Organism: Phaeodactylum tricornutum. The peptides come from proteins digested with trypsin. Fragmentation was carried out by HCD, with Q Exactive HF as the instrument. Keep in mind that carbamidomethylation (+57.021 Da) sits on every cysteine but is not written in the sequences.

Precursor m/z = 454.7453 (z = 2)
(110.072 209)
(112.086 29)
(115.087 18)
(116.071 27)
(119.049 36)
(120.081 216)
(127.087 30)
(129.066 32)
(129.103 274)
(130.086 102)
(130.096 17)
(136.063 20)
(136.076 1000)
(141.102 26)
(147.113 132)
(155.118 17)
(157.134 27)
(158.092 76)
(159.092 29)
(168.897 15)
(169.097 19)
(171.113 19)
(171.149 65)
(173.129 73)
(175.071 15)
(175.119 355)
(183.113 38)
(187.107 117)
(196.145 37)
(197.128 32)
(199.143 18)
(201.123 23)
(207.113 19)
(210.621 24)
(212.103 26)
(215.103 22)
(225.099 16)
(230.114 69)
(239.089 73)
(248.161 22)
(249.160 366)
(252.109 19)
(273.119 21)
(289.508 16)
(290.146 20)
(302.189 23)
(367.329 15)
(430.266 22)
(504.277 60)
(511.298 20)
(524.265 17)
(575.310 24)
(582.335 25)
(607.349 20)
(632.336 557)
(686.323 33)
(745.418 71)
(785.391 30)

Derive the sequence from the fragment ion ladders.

Converting the precursor at m/z 454.7453 (2+) to neutral mass gives 907.476 Da.

y ions: C-terminus first, starting mass water plus a proton (19.018):
y1 175.119: +156.101 = R
y2 290.146: +115.027 = D
y4 504.277: +214.131 = possibly L/I + T (order not shown)
y5 575.310: +71.033 = A
y6 632.336: +57.026 = G
y7 745.418: +113.082 = L/I
From the final y ion to the full peptide (MH+): 163.07 = Y

Together the steps give YLGA[214.131]DR, with each open stretch written as its mass. Leu and Ile weigh the same, so both are written L.

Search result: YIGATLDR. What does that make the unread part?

TL accounts for the 214.131 gap (calc. 214.132).
Whole peptide: calculated 907.476 Da, measured 907.476.

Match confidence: 0.99
Ions assigned: 112.086 imm(R-NH3); 129.066 GA internal; 136.076 imm(Y); 158.092 y1-NH3; 171.113 IG internal; 175.119 y1; 212.103 GAT-H2O internal; 230.114 GAT internal; 249.160 a2; 273.119 y2-NH3; 290.146 y2; 504.277 y4; 575.310 y5; 632.336 y6; 745.418 y7